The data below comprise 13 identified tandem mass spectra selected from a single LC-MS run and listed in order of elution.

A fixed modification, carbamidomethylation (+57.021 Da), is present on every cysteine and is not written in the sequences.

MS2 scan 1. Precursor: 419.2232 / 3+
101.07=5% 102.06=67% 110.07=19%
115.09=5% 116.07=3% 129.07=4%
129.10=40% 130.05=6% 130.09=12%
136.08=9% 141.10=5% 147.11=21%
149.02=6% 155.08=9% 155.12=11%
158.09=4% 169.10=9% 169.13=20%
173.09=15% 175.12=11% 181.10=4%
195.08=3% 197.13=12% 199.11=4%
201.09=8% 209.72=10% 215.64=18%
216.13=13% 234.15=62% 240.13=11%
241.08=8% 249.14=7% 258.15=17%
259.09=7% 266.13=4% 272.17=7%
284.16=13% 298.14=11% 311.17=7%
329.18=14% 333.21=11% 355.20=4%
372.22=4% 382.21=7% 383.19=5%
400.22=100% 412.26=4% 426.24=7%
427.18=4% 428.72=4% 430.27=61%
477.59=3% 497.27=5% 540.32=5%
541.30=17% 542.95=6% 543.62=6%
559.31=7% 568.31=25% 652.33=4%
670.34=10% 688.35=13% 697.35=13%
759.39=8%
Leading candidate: KEAAPAEEPVSK (0.98)
Mass error: +1.7 ppm
Ions assigned:
m/z 102.06: immonium E
m/z 129.10: y1-H2O
m/z 130.09: y1-NH3
m/z 141.10: internal AP-CO
m/z 147.11: y1
m/z 169.10: internal AP
m/z 169.13: internal PV-CO
m/z 173.09: internal EA-CO
m/z 197.13: internal PV
m/z 201.09: internal EA
m/z 215.64: y4²⁺
m/z 216.13: y2-H2O
m/z 234.15: y2
m/z 240.13: b2-H2O
m/z 241.08: internal EE-H2O
m/z 249.14: b5²⁺
m/z 258.15: b2
m/z 259.09: internal EE
m/z 284.16: internal PVS
m/z 298.14: internal PAE
m/z 311.17: b3-H2O
m/z 329.18: b3
m/z 333.21: y3
m/z 372.22: a4
m/z 382.21: b4-H2O
m/z 383.19: b4-NH3
m/z 400.22: b4
m/z 412.26: y4-H2O
m/z 427.18: internal PAEE
m/z 428.72: y8²⁺
m/z 430.27: y4
m/z 497.27: b5
m/z 540.32: a6
m/z 541.30: y5-H2O
m/z 559.31: y5
m/z 568.31: b6
m/z 670.34: y6-H2O
m/z 688.35: y6
m/z 697.35: b7
m/z 759.39: y7

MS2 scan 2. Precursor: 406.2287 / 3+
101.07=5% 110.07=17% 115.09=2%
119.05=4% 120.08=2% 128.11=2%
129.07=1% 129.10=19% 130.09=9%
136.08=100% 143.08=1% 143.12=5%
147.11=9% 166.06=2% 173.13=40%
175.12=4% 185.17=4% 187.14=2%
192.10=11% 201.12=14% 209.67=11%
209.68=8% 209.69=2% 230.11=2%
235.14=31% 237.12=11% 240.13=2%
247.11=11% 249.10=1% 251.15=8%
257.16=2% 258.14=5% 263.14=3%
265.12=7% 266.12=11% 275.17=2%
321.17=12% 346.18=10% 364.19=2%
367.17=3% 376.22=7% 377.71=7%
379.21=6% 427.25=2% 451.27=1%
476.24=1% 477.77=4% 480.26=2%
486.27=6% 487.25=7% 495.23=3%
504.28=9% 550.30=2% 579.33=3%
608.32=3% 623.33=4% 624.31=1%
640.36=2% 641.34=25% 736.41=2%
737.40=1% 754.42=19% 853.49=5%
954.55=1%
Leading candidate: VYTVIHQTQK (0.99)
Mass error: +2.5 ppm | From protein: Uncharacterized protein (BOX15_Mlig014543g2, A0A267E4I6) | Taxon: Macrostomum lignano
Ions assigned:
m/z 101.07: immonium Q
m/z 110.07: immonium H
m/z 129.10: y1-H2O
m/z 130.09: y1-NH3
m/z 136.08: immonium Y
m/z 147.11: y1
m/z 173.13: internal TV-CO
m/z 201.12: internal TV
m/z 230.11: internal QT
m/z 235.14: a2
m/z 237.12: internal YT-CO
m/z 247.11: internal YT-H2O
m/z 251.15: internal IH
m/z 257.16: y2-H2O
m/z 258.14: y2-NH3
m/z 263.14: b2
m/z 265.12: internal YT
m/z 266.12: internal HQ
m/z 275.17: y2
m/z 321.17: y5²⁺
m/z 346.18: b3-H2O
m/z 364.19: b3
m/z 367.17: internal HQT
m/z 376.22: y3
m/z 377.71: y6²⁺
m/z 379.21: internal IHQ
m/z 427.25: y7²⁺
m/z 451.27: internal TVIH
m/z 477.77: y8²⁺
m/z 480.26: internal IHQT
m/z 486.27: y4-H2O
m/z 487.25: y4-NH3
m/z 495.23: internal HQTQ
m/z 504.28: y4
m/z 550.30: y9-H2O²⁺
m/z 623.33: y5-H2O
m/z 624.31: y5-NH3
m/z 641.34: y5
m/z 736.41: y6-H2O
m/z 737.40: y6-NH3
m/z 754.42: y6
m/z 853.49: y7
m/z 954.55: y8

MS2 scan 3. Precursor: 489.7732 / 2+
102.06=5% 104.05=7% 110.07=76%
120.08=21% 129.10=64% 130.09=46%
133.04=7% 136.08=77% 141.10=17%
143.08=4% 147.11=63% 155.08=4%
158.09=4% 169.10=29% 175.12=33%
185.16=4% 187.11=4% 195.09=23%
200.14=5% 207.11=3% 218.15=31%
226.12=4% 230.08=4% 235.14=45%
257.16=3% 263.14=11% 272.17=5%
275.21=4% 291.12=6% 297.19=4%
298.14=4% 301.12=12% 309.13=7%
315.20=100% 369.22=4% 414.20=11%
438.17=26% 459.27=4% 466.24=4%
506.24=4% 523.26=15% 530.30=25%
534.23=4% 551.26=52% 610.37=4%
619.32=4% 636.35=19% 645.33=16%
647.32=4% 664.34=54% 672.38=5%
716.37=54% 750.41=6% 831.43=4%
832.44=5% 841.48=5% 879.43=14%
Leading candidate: HGNELIPAK (0.99)
Mass error: +2.5 ppm
Ions assigned:
m/z 102.06: immonium E
m/z 110.07: immonium H
m/z 129.10: y1-H2O
m/z 130.09: y1-NH3
m/z 141.10: internal PA-CO
m/z 147.11: y1
m/z 169.10: internal PA
m/z 195.09: b2
m/z 200.14: y2-H2O
m/z 218.15: y2
m/z 291.12: b3-H2O
m/z 297.19: y3-H2O
m/z 301.12: internal GNE
m/z 309.13: b3
m/z 315.20: y3
m/z 414.20: internal GNEL
m/z 438.17: b4
m/z 523.26: a5
m/z 534.23: b5-NH3
m/z 551.26: b5
m/z 636.35: a6
m/z 647.32: b6-NH3
m/z 664.34: b6
m/z 832.44: b8
m/z 841.48: y8

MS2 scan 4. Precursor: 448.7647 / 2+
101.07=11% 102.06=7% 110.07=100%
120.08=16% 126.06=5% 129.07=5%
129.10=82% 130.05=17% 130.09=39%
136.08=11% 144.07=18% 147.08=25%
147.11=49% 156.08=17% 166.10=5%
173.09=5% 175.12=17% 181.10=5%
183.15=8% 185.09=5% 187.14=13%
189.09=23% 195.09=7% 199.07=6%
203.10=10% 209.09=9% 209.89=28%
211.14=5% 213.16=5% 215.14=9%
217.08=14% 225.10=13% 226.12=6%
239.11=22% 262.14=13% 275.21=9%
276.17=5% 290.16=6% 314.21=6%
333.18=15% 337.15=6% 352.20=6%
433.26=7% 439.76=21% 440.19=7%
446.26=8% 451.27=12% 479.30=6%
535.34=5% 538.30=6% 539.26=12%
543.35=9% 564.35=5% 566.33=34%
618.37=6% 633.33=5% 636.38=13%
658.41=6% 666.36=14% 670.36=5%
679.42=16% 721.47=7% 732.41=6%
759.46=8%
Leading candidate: HTLVIADK (0.99)
Mass error: +2.4 ppm
Ions assigned:
m/z 110.07: immonium H
m/z 129.10: y1-H2O
m/z 130.09: y1-NH3
m/z 147.11: y1
m/z 239.11: b2
m/z 262.14: y2
m/z 314.21: internal TLV
m/z 333.18: y3
m/z 352.20: b3
m/z 433.26: b4-H2O
m/z 439.76: prec-H2O²⁺
m/z 446.26: y4
m/z 451.27: b4
m/z 564.35: b5
m/z 658.41: y6
m/z 732.41: b7-H2O
m/z 759.46: y7

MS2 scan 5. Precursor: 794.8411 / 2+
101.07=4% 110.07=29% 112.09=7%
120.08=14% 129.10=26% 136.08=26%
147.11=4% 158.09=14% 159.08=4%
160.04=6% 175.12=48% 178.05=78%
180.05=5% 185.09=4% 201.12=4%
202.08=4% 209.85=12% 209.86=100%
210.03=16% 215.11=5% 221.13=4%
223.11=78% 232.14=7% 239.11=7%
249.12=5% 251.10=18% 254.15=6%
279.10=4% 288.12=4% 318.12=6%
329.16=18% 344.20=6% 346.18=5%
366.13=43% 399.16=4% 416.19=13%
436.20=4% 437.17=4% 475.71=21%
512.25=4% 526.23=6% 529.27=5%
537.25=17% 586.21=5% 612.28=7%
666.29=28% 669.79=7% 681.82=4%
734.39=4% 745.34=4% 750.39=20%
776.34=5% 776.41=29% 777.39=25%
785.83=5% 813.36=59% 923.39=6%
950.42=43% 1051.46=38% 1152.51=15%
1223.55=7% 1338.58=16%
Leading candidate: SYDATTHFETTCR (0.99)
Mass error: +3.3 ppm
Ions assigned:
m/z 110.07: immonium H
m/z 112.09: immonium R-NH3
m/z 120.08: immonium F
m/z 136.08: immonium Y
m/z 158.09: y1-NH3
m/z 175.12: y1
m/z 223.11: a2
m/z 239.11: internal TH
m/z 251.10: b2
m/z 279.10: internal YD
m/z 288.12: internal DAT
m/z 318.12: y2-NH3
m/z 366.13: b3
m/z 436.20: y3
m/z 437.17: b4
m/z 475.71: y7²⁺
m/z 526.23: y8²⁺
m/z 537.25: y4
m/z 612.28: y10²⁺
m/z 666.29: y5
m/z 669.79: y11²⁺
m/z 785.83: prec-H2O²⁺
m/z 813.36: y6
m/z 923.39: b8
m/z 950.42: y7
m/z 1051.46: y8
m/z 1152.51: y9
m/z 1223.55: y10
m/z 1338.58: y11

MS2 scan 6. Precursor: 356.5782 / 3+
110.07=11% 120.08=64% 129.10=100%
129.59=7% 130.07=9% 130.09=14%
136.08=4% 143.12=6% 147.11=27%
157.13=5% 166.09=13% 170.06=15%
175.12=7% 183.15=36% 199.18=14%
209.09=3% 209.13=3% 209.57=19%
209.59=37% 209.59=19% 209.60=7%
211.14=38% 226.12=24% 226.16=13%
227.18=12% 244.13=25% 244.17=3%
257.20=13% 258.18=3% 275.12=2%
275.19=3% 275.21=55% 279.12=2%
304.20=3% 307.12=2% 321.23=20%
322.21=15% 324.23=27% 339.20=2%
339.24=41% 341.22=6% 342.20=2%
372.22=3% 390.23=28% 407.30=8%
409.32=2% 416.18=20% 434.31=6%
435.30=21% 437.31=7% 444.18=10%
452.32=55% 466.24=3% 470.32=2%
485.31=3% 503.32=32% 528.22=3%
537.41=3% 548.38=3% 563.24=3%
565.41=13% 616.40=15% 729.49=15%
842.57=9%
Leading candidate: KPLLLLDKK (0.99)
Mass error: +1.3 ppm
Ions assigned:
m/z 129.10: y1-H2O
m/z 129.59: y2-NH3²⁺
m/z 130.09: y1-NH3
m/z 147.11: y1
m/z 183.15: internal PL-CO
m/z 199.18: internal LL-CO
m/z 209.13: b2-NH3
m/z 211.14: internal PL
m/z 226.16: b2
m/z 227.18: internal LL
m/z 244.13: internal DK
m/z 257.20: y2-H2O
m/z 258.18: y2-NH3
m/z 275.21: y2
m/z 321.23: b3-H2O
m/z 322.21: b3-NH3
m/z 324.23: internal PLL
m/z 339.24: b3
m/z 342.20: internal LLD
m/z 372.22: y3-H2O
m/z 390.23: y3
m/z 434.31: b4-H2O
m/z 435.30: b4-NH3
m/z 437.31: internal PLLL
m/z 452.32: b4
m/z 470.32: y8²⁺
m/z 485.31: y4-H2O
m/z 503.32: y4
m/z 537.41: a5
m/z 548.38: b5-NH3
m/z 565.41: b5
m/z 616.40: y5
m/z 729.49: y6
m/z 842.57: y7

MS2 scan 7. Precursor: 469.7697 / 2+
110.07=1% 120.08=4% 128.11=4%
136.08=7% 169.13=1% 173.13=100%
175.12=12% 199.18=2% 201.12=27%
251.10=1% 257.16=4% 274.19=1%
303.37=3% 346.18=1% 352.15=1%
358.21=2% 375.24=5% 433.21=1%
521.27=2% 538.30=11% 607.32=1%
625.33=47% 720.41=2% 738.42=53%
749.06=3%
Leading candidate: SIISYTVR (0.99)
Mass error: +1.7 ppm
Ions assigned:
m/z 136.08: immonium Y
m/z 173.13: a2
m/z 175.12: y1
m/z 201.12: b2
m/z 251.10: internal SY
m/z 257.16: y2-NH3
m/z 274.19: y2
m/z 352.15: internal SYT
m/z 358.21: y3-NH3
m/z 375.24: y3
m/z 521.27: y4-NH3
m/z 538.30: y4
m/z 607.32: y5-H2O
m/z 625.33: y5
m/z 720.41: y6-H2O
m/z 738.42: y6

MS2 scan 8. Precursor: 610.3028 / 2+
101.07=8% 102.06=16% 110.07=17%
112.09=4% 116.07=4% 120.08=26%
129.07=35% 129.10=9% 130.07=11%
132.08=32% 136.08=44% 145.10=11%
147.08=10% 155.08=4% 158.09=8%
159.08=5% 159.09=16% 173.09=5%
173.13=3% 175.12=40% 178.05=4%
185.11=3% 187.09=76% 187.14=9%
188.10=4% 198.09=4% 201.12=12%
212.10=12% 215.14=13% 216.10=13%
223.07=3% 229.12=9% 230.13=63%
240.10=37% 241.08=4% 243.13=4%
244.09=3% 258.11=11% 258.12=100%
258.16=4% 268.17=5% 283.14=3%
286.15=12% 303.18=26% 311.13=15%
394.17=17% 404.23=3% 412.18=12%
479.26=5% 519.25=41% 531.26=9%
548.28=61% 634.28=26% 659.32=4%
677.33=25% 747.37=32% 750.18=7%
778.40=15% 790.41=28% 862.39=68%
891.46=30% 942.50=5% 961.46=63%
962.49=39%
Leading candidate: EQATLEPFER (0.99)
Mass error: +2.4 ppm
Ions assigned:
m/z 101.07: immonium Q
m/z 102.06: a1
m/z 112.09: immonium R-NH3
m/z 120.08: immonium F
m/z 158.09: y1-NH3
m/z 175.12: y1
m/z 240.10: b2-H2O
m/z 241.08: b2-NH3
m/z 258.11: b2
m/z 286.15: y2-H2O
m/z 311.13: b3-H2O
m/z 412.18: b4-H2O
m/z 531.26: y4-NH3
m/z 548.28: y4
m/z 659.32: y5-H2O
m/z 677.33: y5
m/z 790.41: y6
m/z 891.46: y7
m/z 962.49: y8

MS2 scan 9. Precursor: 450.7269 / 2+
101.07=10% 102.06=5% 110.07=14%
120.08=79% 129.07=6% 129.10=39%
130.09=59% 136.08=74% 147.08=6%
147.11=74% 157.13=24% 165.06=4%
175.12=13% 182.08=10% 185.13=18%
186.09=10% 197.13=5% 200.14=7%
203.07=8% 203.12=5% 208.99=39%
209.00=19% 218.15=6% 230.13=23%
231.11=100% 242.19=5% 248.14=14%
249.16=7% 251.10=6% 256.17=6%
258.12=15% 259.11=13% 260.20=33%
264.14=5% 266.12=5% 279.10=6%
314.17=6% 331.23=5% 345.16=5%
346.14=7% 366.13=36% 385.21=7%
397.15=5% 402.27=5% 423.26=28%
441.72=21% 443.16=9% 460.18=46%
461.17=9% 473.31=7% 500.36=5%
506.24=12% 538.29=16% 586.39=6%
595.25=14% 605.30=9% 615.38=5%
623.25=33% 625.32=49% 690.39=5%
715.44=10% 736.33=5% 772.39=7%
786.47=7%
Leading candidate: QFSDYLK (0.99)
Mass error: +0.4 ppm
Ions assigned:
m/z 101.07: a1
m/z 120.08: immonium F
m/z 129.10: y1-H2O
m/z 130.09: y1-NH3
m/z 136.08: immonium Y
m/z 147.11: y1
m/z 203.07: internal SD
m/z 242.19: y2-H2O
m/z 248.14: a2
m/z 251.10: internal DY-CO
m/z 258.12: b2-H2O
m/z 259.11: b2-NH3
m/z 260.20: y2
m/z 279.10: internal DY
m/z 345.16: b3-H2O
m/z 346.14: b3-NH3
m/z 366.13: internal SDY
m/z 423.26: y3
m/z 441.72: prec-H2O²⁺
m/z 460.18: b4-H2O
m/z 461.17: b4-NH3
m/z 538.29: y4
m/z 623.25: b5-H2O
m/z 625.32: y5
m/z 736.33: b6-H2O
m/z 772.39: y6

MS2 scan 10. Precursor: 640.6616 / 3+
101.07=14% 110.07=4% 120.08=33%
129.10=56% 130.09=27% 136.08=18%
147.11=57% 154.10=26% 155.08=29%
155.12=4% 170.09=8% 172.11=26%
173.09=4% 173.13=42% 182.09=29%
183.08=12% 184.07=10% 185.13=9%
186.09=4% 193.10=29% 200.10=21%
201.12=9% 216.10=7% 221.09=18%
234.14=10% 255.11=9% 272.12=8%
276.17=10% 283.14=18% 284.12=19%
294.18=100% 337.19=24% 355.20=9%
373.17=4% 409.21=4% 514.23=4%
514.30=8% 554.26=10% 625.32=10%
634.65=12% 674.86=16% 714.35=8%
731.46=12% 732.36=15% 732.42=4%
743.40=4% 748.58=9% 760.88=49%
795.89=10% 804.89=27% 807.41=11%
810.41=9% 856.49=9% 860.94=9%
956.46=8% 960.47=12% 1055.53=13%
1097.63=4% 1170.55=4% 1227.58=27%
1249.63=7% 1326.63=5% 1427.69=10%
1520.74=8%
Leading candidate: QATVGDVNTARPGMLDFK (0.99)
Mass error: +3.1 ppm | From protein: ACB domain-containing protein (BOX15_Mlig011452g1, A0A267GI81) | Taxon: Macrostomum lignano
Ions assigned:
m/z 101.07: a1
m/z 120.08: immonium F
m/z 129.10: y1-H2O
m/z 130.09: y1-NH3
m/z 147.11: y1
m/z 155.08: internal PG
m/z 172.11: a2
m/z 173.09: internal AT
m/z 173.13: internal TV-CO
m/z 182.09: b2-H2O
m/z 183.08: b2-NH3
m/z 200.10: b2
m/z 201.12: internal TV
m/z 216.10: internal NT
m/z 272.12: internal VGD
m/z 276.17: y2-H2O
m/z 283.14: b3-H2O
m/z 284.12: b3-NH3
m/z 294.18: y2
m/z 373.17: internal TVGD
m/z 409.21: y3
m/z 514.23: internal PGMLD
m/z 554.26: b6-H2O
m/z 625.32: y11²⁺
m/z 634.65: prec-H2O³⁺
m/z 674.86: y12²⁺
m/z 760.88: y14²⁺
m/z 804.89: b16-H2O²⁺
m/z 807.41: y7
m/z 810.41: y15²⁺
m/z 860.94: y16²⁺
m/z 1249.63: y11
m/z 1520.74: y14
Further peaks fit a co-eluting peptide: IAAAVLTQPELR (2+, m/z 641.38): b2 185.13, y4 514.30, y6 743.40, y7 856.49, y10 1097.63

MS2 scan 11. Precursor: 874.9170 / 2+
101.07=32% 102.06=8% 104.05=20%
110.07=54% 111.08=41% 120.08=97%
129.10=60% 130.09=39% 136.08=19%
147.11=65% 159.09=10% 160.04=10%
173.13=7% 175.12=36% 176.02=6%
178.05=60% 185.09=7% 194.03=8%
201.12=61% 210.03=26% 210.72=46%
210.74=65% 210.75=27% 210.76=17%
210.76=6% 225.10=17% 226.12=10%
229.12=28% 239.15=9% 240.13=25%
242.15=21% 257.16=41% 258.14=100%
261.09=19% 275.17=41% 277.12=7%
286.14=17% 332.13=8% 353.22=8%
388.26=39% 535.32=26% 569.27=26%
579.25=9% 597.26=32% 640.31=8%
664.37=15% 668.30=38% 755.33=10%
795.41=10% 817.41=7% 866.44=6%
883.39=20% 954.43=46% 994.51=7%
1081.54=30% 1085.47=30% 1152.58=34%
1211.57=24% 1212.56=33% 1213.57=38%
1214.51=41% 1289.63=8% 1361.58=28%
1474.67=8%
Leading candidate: DLGSSHASQAMEFLQK (0.99)
Mass error: -0.3 ppm
Ions assigned:
m/z 101.07: immonium Q
m/z 102.06: immonium E
m/z 104.05: immonium M
m/z 110.07: immonium H
m/z 120.08: immonium F
m/z 129.10: y1-H2O
m/z 130.09: y1-NH3
m/z 147.11: y1
m/z 201.12: a2
m/z 225.10: internal SH
m/z 229.12: b2
m/z 242.15: internal LQ
m/z 257.16: y2-H2O
m/z 258.14: a3
m/z 261.09: internal ME
m/z 275.17: y2
m/z 277.12: internal EF
m/z 286.14: b3
m/z 332.13: internal AME
m/z 388.26: y3
m/z 535.32: y4
m/z 569.27: a6
m/z 579.25: b6-H2O
m/z 597.26: b6
m/z 640.31: a7
m/z 664.37: y5
m/z 668.30: b7
m/z 755.33: b8
m/z 795.41: y6
m/z 817.41: y15²⁺
m/z 866.44: y7
m/z 883.39: b9
m/z 954.43: b10
m/z 994.51: y8
m/z 1081.54: y9
m/z 1085.47: b11
m/z 1152.58: y10
m/z 1214.51: b12
m/z 1289.63: y11
m/z 1361.58: b13
m/z 1474.67: b14

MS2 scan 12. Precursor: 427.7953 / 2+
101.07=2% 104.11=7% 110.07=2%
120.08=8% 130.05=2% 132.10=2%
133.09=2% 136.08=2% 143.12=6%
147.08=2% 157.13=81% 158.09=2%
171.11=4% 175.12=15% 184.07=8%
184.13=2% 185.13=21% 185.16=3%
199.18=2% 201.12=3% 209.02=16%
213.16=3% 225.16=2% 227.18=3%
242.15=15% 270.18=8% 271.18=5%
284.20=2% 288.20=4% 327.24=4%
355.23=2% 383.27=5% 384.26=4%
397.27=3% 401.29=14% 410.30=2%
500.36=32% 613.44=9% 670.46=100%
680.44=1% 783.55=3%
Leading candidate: ALGLVLLR (0.99)
Mass error: +1.3 ppm
Ions assigned:
m/z 143.12: internal LG-CO
m/z 157.13: a2
m/z 158.09: y1-NH3
m/z 171.11: internal LG
m/z 175.12: y1
m/z 185.13: b2
m/z 185.16: internal LV-CO
m/z 199.18: internal LL-CO
m/z 213.16: internal LV
m/z 227.18: internal LL
m/z 242.15: b3
m/z 270.18: internal GLV
m/z 271.18: y2-NH3
m/z 284.20: internal LGL
m/z 288.20: y2
m/z 327.24: a4
m/z 355.23: b4
m/z 383.27: internal LGLV
m/z 384.26: y3-NH3
m/z 401.29: y3
m/z 500.36: y4
m/z 613.44: y5
m/z 670.46: y6
m/z 783.55: y7

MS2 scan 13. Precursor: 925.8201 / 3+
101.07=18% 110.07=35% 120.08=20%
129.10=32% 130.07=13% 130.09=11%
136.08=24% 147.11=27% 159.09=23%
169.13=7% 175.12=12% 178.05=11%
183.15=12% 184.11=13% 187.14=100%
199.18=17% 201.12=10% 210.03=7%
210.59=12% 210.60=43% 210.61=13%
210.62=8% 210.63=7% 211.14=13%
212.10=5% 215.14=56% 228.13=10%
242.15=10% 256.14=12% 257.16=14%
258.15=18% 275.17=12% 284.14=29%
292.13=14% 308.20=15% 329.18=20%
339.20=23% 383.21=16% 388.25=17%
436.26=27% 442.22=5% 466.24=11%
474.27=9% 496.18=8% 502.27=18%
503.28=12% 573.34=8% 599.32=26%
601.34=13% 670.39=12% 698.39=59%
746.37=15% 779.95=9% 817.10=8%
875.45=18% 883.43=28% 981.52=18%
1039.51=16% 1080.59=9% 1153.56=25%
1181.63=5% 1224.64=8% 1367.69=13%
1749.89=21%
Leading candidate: TLNPPLQYVPWVTINGVHNEDIQK (0.99)
Mass error: -0.2 ppm
Ions assigned:
m/z 101.07: immonium Q
m/z 110.07: immonium H
m/z 129.10: y1-H2O
m/z 130.09: y1-NH3
m/z 136.08: immonium Y
m/z 147.11: y1
m/z 159.09: immonium W
m/z 183.15: internal PL-CO
m/z 184.11: internal NP-CO
m/z 187.14: a2
m/z 201.12: internal VT
m/z 211.14: internal PL
m/z 212.10: internal NP
m/z 215.14: b2
m/z 228.13: internal LN
m/z 242.15: internal LQ
m/z 256.14: internal PW-CO
m/z 257.16: y2-H2O
m/z 258.15: y2-NH3
m/z 275.17: y2
m/z 284.14: internal PW
m/z 292.13: internal QY
m/z 308.20: internal PPL
m/z 329.18: b3
m/z 339.20: internal PLQ
m/z 383.21: internal VPW
m/z 388.25: y3
m/z 436.26: internal PPLQ
m/z 442.22: y7²⁺
m/z 496.18: internal HNED
m/z 502.27: internal PLQY
m/z 503.28: y4
m/z 599.32: internal PPLQY
m/z 601.34: internal PLQYV
m/z 698.39: internal PPLQYV
m/z 746.37: y6
m/z 875.45: y15²⁺
m/z 883.43: y7
m/z 1039.51: y9
m/z 1153.56: y10
m/z 1367.69: y12
m/z 1749.89: y15

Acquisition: The sample comes from Macrostomum lignano. The study identifies the proteins behind temporary adhesion in the flatworm Macrostomum lignano. Adhesive footprints from intact and tail-amputated worms, deglycosylated tail tissue, and lectin PNA pull-downs with blocked-lectin controls were analysed by LC-MS/MS after digestion with different proteases. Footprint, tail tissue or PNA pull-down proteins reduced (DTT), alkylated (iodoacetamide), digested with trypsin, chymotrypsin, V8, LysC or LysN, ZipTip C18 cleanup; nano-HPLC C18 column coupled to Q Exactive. Experimental condition: strain: DV1; material: tail tissue; extract: deglycosylated. Digested with trypsin. Fragment spectra were generated by HCD and measured on Q Exactive.